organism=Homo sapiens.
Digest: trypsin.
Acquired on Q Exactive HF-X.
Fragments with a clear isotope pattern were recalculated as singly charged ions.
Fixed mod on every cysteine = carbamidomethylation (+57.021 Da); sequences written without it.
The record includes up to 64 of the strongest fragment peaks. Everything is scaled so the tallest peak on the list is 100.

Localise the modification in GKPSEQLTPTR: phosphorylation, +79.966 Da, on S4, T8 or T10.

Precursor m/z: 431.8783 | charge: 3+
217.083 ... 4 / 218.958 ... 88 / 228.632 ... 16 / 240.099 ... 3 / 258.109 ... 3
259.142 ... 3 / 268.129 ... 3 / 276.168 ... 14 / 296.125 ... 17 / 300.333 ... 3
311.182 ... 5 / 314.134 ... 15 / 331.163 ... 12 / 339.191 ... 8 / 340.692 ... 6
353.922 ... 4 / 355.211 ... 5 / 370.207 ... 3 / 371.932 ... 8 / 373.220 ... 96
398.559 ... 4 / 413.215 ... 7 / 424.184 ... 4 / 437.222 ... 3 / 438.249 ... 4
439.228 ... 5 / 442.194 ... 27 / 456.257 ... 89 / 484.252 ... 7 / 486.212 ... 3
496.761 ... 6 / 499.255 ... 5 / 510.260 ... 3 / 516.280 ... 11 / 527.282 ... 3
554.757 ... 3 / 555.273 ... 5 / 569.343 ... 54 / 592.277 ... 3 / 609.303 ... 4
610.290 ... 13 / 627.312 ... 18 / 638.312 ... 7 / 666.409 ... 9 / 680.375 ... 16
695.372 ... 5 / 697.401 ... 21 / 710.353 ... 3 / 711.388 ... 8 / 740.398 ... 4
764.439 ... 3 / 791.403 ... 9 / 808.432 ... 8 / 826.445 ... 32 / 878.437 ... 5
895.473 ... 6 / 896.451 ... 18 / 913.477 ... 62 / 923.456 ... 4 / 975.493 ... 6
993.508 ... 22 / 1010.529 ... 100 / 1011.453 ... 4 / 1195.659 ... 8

A fit to y2 at 276.168 and y3 at 373.220 is obtained with T8 and not with T10. b5 at 499.255, b6 at 627.312 and b7 at 740.398: consistent with T8, not with S4. Position of the modification: T8. Written out: GKPSEQLT[Phospho]PTR.

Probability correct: 0.99
Peak assignments:
217.083 internal SE
228.632 y4-H3PO4++
240.099 internal EQ-H2O
258.109 internal EQ
259.142 y2-NH3
276.168 y2
296.125 internal PSE-H2O
314.134 internal PSE
355.211 y3-H2O
370.207 b4
373.220 y3
442.194 internal PSEQ
456.257 y4-H3PO4
499.255 b5
554.757 y9++
569.343 y5-H3PO4
609.303 b6-H2O
610.290 b6-NH3
627.312 b6
697.401 y6-H3PO4
740.398 b7
826.445 y7-H3PO4
913.477 y8-H3PO4
1010.529 y9-H3PO4
1011.453 y8